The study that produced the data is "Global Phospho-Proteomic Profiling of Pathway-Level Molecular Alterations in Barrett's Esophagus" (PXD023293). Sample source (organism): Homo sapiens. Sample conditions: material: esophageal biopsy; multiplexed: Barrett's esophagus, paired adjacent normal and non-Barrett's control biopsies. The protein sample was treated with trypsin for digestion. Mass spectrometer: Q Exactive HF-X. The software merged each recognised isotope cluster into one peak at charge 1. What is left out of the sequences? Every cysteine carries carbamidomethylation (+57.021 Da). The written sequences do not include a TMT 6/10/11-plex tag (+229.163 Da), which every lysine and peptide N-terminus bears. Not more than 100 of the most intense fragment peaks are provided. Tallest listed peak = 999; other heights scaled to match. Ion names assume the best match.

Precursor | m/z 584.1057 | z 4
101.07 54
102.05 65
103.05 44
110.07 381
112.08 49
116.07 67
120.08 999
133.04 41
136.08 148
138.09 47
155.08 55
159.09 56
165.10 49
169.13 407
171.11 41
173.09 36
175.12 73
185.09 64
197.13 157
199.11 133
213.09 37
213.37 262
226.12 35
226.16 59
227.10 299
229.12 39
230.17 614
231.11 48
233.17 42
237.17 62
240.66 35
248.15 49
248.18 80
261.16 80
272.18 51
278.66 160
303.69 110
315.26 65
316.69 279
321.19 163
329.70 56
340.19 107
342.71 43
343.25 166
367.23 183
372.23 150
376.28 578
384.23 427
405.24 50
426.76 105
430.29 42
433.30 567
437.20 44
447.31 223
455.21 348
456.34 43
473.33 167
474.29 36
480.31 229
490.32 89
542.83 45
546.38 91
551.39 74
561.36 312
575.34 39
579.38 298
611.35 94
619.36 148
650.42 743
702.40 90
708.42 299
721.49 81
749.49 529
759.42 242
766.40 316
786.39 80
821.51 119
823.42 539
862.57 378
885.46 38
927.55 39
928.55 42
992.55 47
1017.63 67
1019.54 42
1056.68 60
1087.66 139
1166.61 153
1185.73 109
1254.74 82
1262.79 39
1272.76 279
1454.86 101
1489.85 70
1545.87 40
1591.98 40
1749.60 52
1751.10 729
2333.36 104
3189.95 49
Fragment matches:
ion	m/z
y1	376.28
y2	433.30
y3	561.36
y4	708.42
y5	821.51
y7	1017.63
y15++	927.55
b1	367.23
b2	480.31
b2++	240.66
b3	579.38
b4	650.42
b5	749.49
b6	862.57
a3	551.39
a5	721.49
int(LPE)	340.19
int(PEID)	455.21
Q immonium	101.07
E immonium	102.05
H immonium	110.07
F immonium	120.08
intact tag	230.17
Best hit: HIVAVLPEIDPVLFQGK (prob. 99%)
Matched intensity: 44% | Protein match: N-acetyl-D-glucosamine kinase (NAGK, Q9UJ70) | Position in protein: 245-261 | Residues the ladder does not order: P7-D10, P11-V12